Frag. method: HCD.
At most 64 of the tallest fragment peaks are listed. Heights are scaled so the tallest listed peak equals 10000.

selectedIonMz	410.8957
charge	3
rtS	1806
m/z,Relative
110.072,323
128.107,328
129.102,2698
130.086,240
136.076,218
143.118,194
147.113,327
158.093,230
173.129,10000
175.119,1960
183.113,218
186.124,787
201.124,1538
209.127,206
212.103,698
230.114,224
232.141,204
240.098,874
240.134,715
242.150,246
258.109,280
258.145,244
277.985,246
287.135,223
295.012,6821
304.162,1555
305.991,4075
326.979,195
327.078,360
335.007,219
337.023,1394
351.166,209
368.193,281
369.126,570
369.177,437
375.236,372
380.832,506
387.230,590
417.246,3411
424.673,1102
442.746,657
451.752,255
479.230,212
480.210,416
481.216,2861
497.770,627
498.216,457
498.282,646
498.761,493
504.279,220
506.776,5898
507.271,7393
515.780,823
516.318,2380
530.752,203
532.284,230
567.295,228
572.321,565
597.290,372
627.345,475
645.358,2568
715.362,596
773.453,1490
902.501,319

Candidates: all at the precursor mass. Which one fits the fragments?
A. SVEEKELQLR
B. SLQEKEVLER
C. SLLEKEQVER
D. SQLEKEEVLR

B, peptide SLQEKEVLER. Series b and y, matched ions: 2 for A, 14 for B, 5 for C and 9 for D.

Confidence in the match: confident
Ions assigned: y1-17 at 158.093, a2 at 173.129, y1 at 175.119, b2-18 at 183.113, b2 at 201.124, y3(2+) at 209.127, int QE-28 at 230.114, int QE-18 at 240.098, int EK-18 at 240.134, int LQ at 242.150, int QE at 258.109, int EK at 258.145, y2-17 at 287.135, y2 at 304.162, y6(2+) at 387.230, y3 at 417.246, y7-18(2+) at 442.746, y7(2+) at 451.752, y8-18(2+) at 506.776, y8-17(2+) at 507.271, y8(2+) at 515.780, y4 at 516.318, y9(2+) at 572.321, y5-18 at 627.345, y5 at 645.358, b6 at 715.362, y6 at 773.453, y7 at 902.501